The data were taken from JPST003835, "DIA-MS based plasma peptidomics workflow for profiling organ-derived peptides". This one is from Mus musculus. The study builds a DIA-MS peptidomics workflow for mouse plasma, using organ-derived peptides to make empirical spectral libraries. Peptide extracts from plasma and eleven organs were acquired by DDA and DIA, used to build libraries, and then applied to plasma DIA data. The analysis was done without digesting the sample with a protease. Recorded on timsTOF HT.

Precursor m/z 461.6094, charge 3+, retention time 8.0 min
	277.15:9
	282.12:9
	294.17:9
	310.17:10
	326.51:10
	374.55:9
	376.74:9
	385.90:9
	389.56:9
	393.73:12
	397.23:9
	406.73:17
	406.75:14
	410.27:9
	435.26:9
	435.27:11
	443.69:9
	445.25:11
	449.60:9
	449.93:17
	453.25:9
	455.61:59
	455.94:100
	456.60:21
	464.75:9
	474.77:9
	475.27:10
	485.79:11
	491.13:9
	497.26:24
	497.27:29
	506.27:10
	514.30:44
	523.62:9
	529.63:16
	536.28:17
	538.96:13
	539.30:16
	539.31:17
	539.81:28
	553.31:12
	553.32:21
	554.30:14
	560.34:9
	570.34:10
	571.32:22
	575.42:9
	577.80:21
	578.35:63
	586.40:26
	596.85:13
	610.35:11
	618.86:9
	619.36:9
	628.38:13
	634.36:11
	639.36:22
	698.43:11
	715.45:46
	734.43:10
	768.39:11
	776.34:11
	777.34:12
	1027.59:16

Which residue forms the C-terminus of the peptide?
Lysine [K].

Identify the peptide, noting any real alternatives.
QVKGTGPEGRIIK (firm)

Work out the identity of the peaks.
277.15 -> b6-H2O++, 385.90 -> y11+++, 406.75 -> y7++, 435.27 -> y8++, 455.61 -> parent-H2O+++, 455.94 -> parent-NH3+++, 485.79 -> y9++, 497.26 -> b10-NH3++, 497.27 -> b5-NH3, 514.30 -> b5, 553.31 -> b6-H2O, 554.30 -> b6-NH3, 571.32 -> b6, 578.35 -> y11++, 586.40 -> y5, 610.35 -> b12-NH3++, 618.86 -> b12++, 619.36 -> y12-NH3++, 698.43 -> y6-NH3, 715.45 -> y6, 1027.59 -> y10